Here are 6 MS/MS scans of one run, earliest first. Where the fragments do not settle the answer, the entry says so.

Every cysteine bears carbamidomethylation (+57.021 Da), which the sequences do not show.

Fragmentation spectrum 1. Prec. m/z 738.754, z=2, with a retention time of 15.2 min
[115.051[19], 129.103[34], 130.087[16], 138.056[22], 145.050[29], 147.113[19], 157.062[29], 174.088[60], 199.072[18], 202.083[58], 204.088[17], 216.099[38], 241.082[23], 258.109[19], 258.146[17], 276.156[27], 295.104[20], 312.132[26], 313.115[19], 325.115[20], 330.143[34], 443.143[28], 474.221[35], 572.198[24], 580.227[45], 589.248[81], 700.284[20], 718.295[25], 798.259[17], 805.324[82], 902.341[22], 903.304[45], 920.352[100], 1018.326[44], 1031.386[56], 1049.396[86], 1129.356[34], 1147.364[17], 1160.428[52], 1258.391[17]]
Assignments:
147.113  y1
276.156  y2
572.198  y4
903.304  y7
1018.326  y8
1147.364  y9
202.083  b2
330.143  b3
129.103  y1-18
130.087  y1-17
258.146  y2-18
474.221  y4-98
589.248  y5-98
718.295  y6-98
798.259  y6-18
805.324  y7-98
443.143  y7-18(2+)
920.352  y8-98
1049.396  y9-98
1129.356  y9-18
1258.391  y10-17
312.132  b3-18
313.115  b3-17
174.088  a2
216.099  int SQ
258.109  int QE
Candidate sequences:
1. NSQEDSEDS(ph)EEK 98%
Mods: phosphorylation on S9
Intensity explained: 72%
Backbone bonds with an ion: 7 of 11
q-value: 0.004
Species: Mus musculus
Stretches of unproven order: N1-S2, S6-D8, S9-E10

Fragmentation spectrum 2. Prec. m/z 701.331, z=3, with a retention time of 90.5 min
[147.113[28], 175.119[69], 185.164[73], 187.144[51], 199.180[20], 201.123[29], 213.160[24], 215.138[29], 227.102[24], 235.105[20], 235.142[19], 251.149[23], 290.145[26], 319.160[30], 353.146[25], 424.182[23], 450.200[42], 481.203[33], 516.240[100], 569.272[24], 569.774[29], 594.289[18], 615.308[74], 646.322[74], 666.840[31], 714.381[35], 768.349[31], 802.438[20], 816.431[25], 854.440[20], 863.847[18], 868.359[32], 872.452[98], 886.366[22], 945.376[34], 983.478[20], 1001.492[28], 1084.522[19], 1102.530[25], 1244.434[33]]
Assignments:
175.119  y1
290.145  y2
516.240  y4
615.308  y5
714.381  y6
872.452  y8
1001.492  y9
1102.530  y10
886.366  b9
854.440  y8-18
983.478  y9-18
1084.522  y10-18
353.146  b4-17
424.182  b5-17
481.203  b6-17
594.289  b7-17
868.359  b9-18
187.144  int IT-28
201.123  int TV
215.138  int IT
227.102  int PE
Candidate sequences:
1. QPSGAGLCDITEGTVVPEDR with an M+1 precursor 80%
2. Q(deam)PSGAGLCDITEGTVVPEDR 10%
Deamidation and a 13C precursor both add about 1 Da.
Species: Mus musculus

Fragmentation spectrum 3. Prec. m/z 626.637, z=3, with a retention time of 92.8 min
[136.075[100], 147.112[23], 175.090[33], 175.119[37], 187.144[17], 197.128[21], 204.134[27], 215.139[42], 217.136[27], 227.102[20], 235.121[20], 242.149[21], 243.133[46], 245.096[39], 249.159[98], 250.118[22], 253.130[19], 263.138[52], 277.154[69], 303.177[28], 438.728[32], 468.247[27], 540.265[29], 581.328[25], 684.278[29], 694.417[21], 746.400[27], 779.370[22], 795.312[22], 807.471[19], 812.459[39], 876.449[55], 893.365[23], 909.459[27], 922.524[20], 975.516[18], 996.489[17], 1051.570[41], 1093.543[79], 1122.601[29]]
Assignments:
175.119  y1
303.177  y2
746.400  y6
909.459  y7
996.489  y8
1093.543  y9
243.133  b2
540.265  b5
215.139  a2
136.075  imm(Y)
Candidate sequences:
1. LEAPEPM(ox)PSYAQMLQR with an M+1 precursor 99%
Mods: oxidation on M7
Intensity explained: 32%
Backbone bonds with an ion: 8 of 15
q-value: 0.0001
Species: Mus musculus
Stretches of unproven order: L1-E2, A3-E5, P6-M7, A11-L14

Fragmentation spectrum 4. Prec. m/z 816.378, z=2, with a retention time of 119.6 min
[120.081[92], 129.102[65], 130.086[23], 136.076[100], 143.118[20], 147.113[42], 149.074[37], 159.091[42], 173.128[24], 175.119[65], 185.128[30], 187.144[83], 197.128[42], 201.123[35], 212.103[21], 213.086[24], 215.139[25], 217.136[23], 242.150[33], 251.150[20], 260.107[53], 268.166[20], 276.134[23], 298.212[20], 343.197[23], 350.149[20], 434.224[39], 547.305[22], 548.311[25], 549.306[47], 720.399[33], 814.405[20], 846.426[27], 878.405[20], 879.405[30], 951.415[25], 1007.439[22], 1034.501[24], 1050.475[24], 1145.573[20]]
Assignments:
147.113  y1
879.405  y6
260.107  b2
129.102  y1-18
130.086  y1-17
120.081  imm(F)
136.076  imm(Y)
Candidate sequences:
1. MQYSLEYFQFM(ox)K with an M+1 precursor 20%
2. MISSYVGENAEFER 10%
3. something else 70%
Different peptides fit this precursor.

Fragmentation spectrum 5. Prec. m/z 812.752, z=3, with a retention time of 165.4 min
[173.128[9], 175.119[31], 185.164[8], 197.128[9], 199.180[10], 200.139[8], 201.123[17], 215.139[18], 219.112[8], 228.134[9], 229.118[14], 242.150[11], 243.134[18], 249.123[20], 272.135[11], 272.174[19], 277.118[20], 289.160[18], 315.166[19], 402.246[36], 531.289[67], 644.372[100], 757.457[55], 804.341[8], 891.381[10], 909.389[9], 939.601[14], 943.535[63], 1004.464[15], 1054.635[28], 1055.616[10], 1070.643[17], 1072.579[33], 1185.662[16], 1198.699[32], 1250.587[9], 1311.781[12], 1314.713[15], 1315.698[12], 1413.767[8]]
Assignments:
175.119  y1
289.160  y2
402.246  y3
531.289  y4
644.372  y5
757.457  y6
943.535  y7
1072.579  y8
1185.662  y9
1314.713  y10
1413.767  y11
277.118  b2
909.389  b8
1250.587  b11
272.135  y2-17
804.341  b7-18
891.381  b8-18
1004.464  b9-18
249.123  a2
173.128  int SI-28
197.128  int LT-18
200.139  int IN-28
201.123  int SI
215.139  int LT
228.134  int IN
229.118  int DL
243.134  int EL
Candidate sequences:
1. FESEDLTSIVELEWLLEINR with an M+1 precursor 99%
Mods: none
Intensity explained: 76%
Backbone bonds with an ion: 13 of 19
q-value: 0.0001
Species: Mus musculus
Stretches of unproven order: F1-E2, S3-S8

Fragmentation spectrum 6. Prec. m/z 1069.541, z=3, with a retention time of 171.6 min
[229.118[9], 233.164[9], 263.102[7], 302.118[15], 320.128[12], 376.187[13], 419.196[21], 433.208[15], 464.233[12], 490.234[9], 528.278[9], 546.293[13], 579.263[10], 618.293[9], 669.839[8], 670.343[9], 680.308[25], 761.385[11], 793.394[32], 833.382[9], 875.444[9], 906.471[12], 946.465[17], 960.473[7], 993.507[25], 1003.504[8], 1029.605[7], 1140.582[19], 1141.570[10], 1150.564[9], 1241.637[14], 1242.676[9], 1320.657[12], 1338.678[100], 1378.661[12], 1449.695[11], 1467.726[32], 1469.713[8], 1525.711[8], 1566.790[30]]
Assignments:
464.233  y4
579.263  y5
680.308  y6
793.394  y7
906.471  y8
993.507  y9
1140.582  y10
1241.637  y11
1338.678  y12
669.839  y12(2+)
1467.726  y13
1566.790  y14
320.128  b3
419.196  b4
490.234  b5
618.293  b6
833.382  b8
946.465  b9
1003.504  b10
1150.564  b11
1378.661  b13
1320.657  y12-18
1449.695  y13-18
302.118  b3-18
229.118  int ID
263.102  int DF
376.187  int FID
433.208  int GFID
546.293  int PTFSL
670.343  y12(2+) 13C
Candidate sequences:
1. STMVAQSQIGFIDFIVEPTFSLLTDSTEK with an M+2 precursor 99%
Mods: none
Intensity explained: 86%
Backbone bonds with an ion: 20 of 28
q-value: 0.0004
Species: Mus musculus
Stretches of unproven order: S1-M3, S7-Q8, I12-D13, F14-I15, S26-K29

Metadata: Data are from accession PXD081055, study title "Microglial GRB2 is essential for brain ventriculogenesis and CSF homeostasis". The origin of the sample is Mus musculus. The study asks how loss of the adaptor protein GRB2 in microglia affects brain development and cerebrospinal fluid homeostasis. Whole brains from control (Grb2 fl/fl) mice and hydrocephalic mice with microglia-specific Grb2 deletion (Cx3cr1-Cre Grb2 fl/fl) were compared by label-free proteomics. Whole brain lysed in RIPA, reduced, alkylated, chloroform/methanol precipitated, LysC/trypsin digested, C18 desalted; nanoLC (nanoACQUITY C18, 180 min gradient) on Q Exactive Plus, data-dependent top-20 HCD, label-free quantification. Experimental condition: material: whole brain; genotype: wild type (Grb2 fl/fl control). Protease: trypsin. Spectra from Q Exactive Plus, fragmentation method HCD.